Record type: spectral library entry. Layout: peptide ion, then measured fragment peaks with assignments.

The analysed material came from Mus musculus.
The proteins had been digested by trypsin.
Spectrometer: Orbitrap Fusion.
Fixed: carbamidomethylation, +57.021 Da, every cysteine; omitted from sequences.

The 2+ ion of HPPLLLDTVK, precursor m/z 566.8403
120.081 19
129.102 40 y1-H2O
130.086 22 y1-NH3
136.076 40
141.102 11
147.113 48 y1
169.097 9
175.119 9
183.149 11 int. PL-CO
201.123 9 int. TV
211.143 11 int. PL
235.119 83 b2
314.161 15 b3-H2O
324.229 9 int. PLL
347.229 23 y3
449.782 17 y8^2+
450.284 27
470.279 13
498.310 96 y9^2+
498.811 100 y9^2+ isotope
501.302 21
557.837 31 precursor-H2O^2+
558.337 48 b5
575.340 10 y5
649.394 20 int. PPLLLD
657.344 18
688.422 15 y6
744.390 14
750.435 10
756.405 11
768.443 16 b7-H2O
783.377 9
786.451 9 b7
801.509 17 y7
806.396 8
849.509 8
869.491 11 b8-H2O
898.559 64 y8
969.564 8
995.612 37 y9
Assignment confidence: near certain

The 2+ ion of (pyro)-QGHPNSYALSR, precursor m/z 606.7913
129.102 27
130.086 15
136.076 25 imm(Y)
147.113 14
175.120 17 y1
209.103 12
216.134 23
217.134 11
225.044 21
245.129 13 y2-NH3
251.151 13
260.198 14
278.125 33 a3
296.847 12
300.640 12
306.120 83 b3
323.192 21
332.161 23
348.192 33 int. YAL
355.367 12
362.241 16
379.208 23
423.259 15
446.273 16 y4
454.239 12 y8^2+
454.740 15
461.257 12
464.305 18
492.289 56
513.758 12 y9-H2O^2+
575.293 13
578.370 11
667.529 12
671.701 13
810.406 21 y7
838.359 13 b8
890.443 19 y8-NH3
907.464 100 y8
934.403 12 b9-NH3
1000.486 18
Assignment confidence: near certain

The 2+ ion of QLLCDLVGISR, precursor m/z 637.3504
120.081 11
129.066 8
129.102 9
133.043 8 imm(C(cam))
136.076 7
169.134 8
175.119 26 y1
196.144 27
197.129 35
199.179 7
214.155 48 a2
221.129 13
224.140 28 b2-H2O
225.123 8 b2-NH3
242.150 19 b2
262.151 20 y2
276.065 20 int. CD
289.122 17
337.225 7 b3-H2O
338.207 15 b3-NH3
355.235 16 b3
389.148 26 int. LCD
432.256 64 y4
531.329 35 y5
596.819 11
612.290 9
613.268 12 b5-NH3
628.350 33 precursor-H2O^2+
628.846 100
644.409 38 y6
741.429 37 y7-H2O
759.438 47 y7
828.460 29
919.468 81 y8
929.508 7
968.522 8
986.523 31
1032.549 72 y9
1033.557 95
1146.644 7
Assignment confidence: near certain

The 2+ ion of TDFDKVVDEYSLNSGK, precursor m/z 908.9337
120.081 26 imm(F)
129.102 50 y1-H2O
173.475 29
204.135 14 y2
217.082 28 b2
226.119 14
244.127 14 int. DK
291.166 30 y3
378.130 14 int. DFD
391.199 16 int. FDK
405.210 29 y4
479.180 36 b4
490.264 15 int. FDKV
530.494 13
569.313 13
588.067 14
605.321 26 y6
607.278 16 b5
670.347 21
680.385 18
697.981 13
706.341 35 b6
768.382 15 y7
785.727 14
805.400 21 b7
833.183 13
845.452 100
897.429 15 y8
938.218 13
1012.460 31 y9
1013.465 39 y9 isotope
1094.474 14
1111.527 66 y10
1210.581 32 y11
1211.586 44 y11 isotope
1339.697 14
1517.144 13
1521.249 18
1550.407 13
1758.288 16
Assignment confidence: near certain

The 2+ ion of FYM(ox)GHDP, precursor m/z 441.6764
120.081 85 imm(F)
129.102 10
136.076 100 imm(Y)
147.112 8
175.119 11
183.112 7
195.087 8
230.081 6
231.098 13 y2
235.144 8
240.135 8
249.160 38
253.092 11
258.146 12
269.124 5
276.156 15
277.155 9
278.126 5
283.144 29 a2
310.114 13 int. GHD
312.155 7
342.122 10 int. M(ox)GH
360.140 6
368.153 7 y3
387.189 16
393.151 17
425.179 5 y4
457.150 25 int. M(ox)GHD
505.189 6 int. YM(ox)GH
506.249 19
508.220 6
510.231 13
556.215 9
572.214 10 y5
605.316 28
613.366 15
620.212 12
623.313 8
682.388 12
768.379 15
Assignment confidence: near certain

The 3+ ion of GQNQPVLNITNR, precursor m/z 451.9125
129.066 11
129.103 22
132.077 12
169.061 24 b2-NH3
169.134 39 int. PV-CO
175.119 35 y1
186.087 38 b2
197.129 22 int. PV
200.140 14 int. LN-CO
226.082 12
228.135 16 int. LN
243.109 30 int. QN
272.136 17 a3
283.104 12 b3-NH3
289.163 14 y2
300.129 16 b3
317.158 14
373.183 14 y3-NH3
390.209 83 y3
394.137 12
411.161 18 b4-NH3
424.257 11 int. PVLN
428.189 27 b4
491.193 12
503.294 43 y4
513.277 13
515.319 20
525.242 15 b5
590.251 12
600.311 28 y5-NH3
607.283 12 b6-NH3
617.336 100 y5
624.308 18 b6
628.301 13
713.395 36 y6-NH3
719.413 14
730.421 72 y6
829.490 11 y7
926.546 23 y8
927.536 11
Assignment confidence: near certain